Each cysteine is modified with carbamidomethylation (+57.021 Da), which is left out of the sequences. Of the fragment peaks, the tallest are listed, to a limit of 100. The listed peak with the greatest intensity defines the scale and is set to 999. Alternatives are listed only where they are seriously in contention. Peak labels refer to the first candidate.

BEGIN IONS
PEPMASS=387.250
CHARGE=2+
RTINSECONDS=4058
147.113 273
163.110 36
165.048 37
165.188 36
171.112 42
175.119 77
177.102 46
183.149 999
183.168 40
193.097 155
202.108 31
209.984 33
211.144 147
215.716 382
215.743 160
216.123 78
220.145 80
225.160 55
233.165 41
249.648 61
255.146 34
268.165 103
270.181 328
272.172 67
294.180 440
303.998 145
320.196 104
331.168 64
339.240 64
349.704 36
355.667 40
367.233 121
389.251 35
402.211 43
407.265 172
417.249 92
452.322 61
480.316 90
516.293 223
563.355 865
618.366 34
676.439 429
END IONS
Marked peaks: 147.113: y1, 294.180: y2, 407.265: y3, 563.355: y5, 676.439: y6, 211.144: b2, 268.165: b3, 367.233: b4, 480.316: b5, 183.149: a2, 339.240: a4, 452.322: a5, 171.112: int(IG), 270.181: int(IGV), 417.249: int(GVLF)
Peptide call: PIGVLFK
ID confidence: 0.99
Mods: none; Calculated mass: 772.4847 Da; Matched intensity: 66%; Protein match: Cholesterol side-chain cleavage enzyme, mitochondrial (CYP11A1, P00189); Position in protein: 136-142; Organism: Bos taurus; Neutral mass: 772.485 Da; Residues the ladder does not order: none

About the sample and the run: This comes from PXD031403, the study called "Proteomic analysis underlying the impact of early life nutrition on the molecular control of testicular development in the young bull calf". Sampled organism(s): Bos taurus. Sample details: material: testes parenchyma. Digested with trypsin. Instrument and fragmentation method: Q Exactive, HCD.